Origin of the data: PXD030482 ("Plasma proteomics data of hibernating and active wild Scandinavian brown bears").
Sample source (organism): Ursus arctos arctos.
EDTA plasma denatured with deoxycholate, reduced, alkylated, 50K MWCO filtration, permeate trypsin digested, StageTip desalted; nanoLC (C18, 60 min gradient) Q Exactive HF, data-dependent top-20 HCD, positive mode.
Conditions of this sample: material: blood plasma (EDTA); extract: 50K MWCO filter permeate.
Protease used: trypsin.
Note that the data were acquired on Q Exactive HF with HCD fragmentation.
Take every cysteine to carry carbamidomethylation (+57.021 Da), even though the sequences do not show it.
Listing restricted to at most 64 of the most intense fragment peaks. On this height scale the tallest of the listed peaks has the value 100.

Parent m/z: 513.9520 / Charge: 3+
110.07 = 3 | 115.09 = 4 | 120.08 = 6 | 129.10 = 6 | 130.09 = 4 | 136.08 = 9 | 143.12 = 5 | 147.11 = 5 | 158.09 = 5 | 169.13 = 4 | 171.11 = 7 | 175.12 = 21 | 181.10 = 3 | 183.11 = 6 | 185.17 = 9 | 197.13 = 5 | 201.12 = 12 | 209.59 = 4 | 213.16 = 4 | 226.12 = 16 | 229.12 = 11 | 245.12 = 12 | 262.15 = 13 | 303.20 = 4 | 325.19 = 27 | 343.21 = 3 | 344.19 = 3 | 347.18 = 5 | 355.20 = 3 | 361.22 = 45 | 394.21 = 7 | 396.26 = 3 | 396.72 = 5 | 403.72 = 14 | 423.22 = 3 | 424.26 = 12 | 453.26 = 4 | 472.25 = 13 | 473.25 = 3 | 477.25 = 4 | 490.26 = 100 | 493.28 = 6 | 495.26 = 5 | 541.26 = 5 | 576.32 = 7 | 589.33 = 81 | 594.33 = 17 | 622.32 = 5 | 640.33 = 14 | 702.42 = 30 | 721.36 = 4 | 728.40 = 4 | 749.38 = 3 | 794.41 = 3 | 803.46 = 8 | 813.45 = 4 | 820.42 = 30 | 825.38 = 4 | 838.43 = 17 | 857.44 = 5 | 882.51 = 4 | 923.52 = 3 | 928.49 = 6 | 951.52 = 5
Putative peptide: VPQVST(fo)PTLVEVSR
Estimated confidence: favoured
Close rivals: VPQVS(fo)TPTLVEVSR [outside chance]
The doubt is over which residue is modified.
Neutral mass: 1538.834 Da
Peak annotations for the first candidate: 175.12 is y1; 262.15 is y2; 361.22 is y3; 490.26 is y4; 589.33 is y5; 702.42 is y6; 803.46 is y7; 197.13 is b2; 325.19 is b3; 424.26 is b4; 640.33 is b6; 838.43 is b8; 951.52 is b9; 158.09 is y1-NH3; 245.12 is y2-NH3; 343.21 is y3-H2O; 344.19 is y3-NH3; 472.25 is y4-H2O; 882.51 is y8-H2O; 493.28 is b5-H2O; 622.32 is b6-H2O; 820.42 is b8-H2O; 169.13 is a2; 396.26 is a4; 923.52 is a9; 185.17 is internal LV-CO; 201.12 is internal VE-CO; 213.16 is internal LV; 226.12 is internal PQ; 229.12 is internal VE; 541.26 is internal PQVST(fo)